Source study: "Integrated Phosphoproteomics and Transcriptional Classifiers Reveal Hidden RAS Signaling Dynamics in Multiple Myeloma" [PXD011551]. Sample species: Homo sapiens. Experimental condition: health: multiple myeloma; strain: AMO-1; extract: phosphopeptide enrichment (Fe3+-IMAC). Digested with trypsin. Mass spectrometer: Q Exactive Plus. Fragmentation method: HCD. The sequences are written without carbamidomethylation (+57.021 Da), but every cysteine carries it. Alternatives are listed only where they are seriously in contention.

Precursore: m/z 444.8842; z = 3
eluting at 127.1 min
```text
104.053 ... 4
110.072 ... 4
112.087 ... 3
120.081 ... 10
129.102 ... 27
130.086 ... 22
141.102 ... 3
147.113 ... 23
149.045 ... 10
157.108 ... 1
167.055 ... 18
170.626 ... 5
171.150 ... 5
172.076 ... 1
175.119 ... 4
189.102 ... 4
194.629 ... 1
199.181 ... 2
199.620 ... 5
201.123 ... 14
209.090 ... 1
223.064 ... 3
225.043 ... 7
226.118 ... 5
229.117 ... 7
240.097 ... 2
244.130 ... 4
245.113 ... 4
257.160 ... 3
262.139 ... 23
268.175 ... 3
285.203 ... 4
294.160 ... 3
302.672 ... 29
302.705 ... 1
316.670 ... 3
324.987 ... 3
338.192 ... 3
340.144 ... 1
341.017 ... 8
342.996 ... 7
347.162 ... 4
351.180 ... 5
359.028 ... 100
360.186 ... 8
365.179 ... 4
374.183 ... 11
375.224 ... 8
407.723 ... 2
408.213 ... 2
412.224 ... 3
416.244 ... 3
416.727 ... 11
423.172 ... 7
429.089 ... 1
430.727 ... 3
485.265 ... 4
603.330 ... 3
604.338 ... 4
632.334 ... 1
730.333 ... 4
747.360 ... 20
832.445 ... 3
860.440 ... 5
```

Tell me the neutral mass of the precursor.
M = (m/z − 1.00728) × 3 = 1331.631 Da.

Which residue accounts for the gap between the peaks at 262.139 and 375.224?
They sit 113.085 apart, and that matches leucine or isoleucine (L/I) (residue mass 113.084).

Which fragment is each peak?
129.102	y1-H2O
147.113	y1
262.139	y2
130.086	y1-NH3
747.360	b6-H3PO4
374.183	b6-H3PO4++
120.081	immonium F
375.224	y3
423.172	b6++
199.620	b3-H2O++
860.440	b7-H3PO4
285.203	b2
485.265	b4-H3PO4
104.053	immonium M
244.130	y2-H2O
245.113	y2-NH3
316.670	b5-H3PO4++
430.727	b7-H3PO4++
416.244	b3
603.330	y5
412.224	parent-H3PO4+++
268.175	b2-NH3
112.087	immonium R-NH3
632.334	b5-H3PO4

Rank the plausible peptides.
RKMS[Phospho]FDIIDK
Posterior probability: 99%
Competing matches: none in contention

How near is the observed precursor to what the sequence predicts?
The error is -0.1 ppm relative to the theoretical m/z of 444.8842.

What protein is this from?
SURP and G-patch domain-containing protein 2 (SUGP2, Q8IX01), residues 312 to 321.

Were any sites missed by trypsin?
Cleavage did not occur after R1 and K2; the total is 2.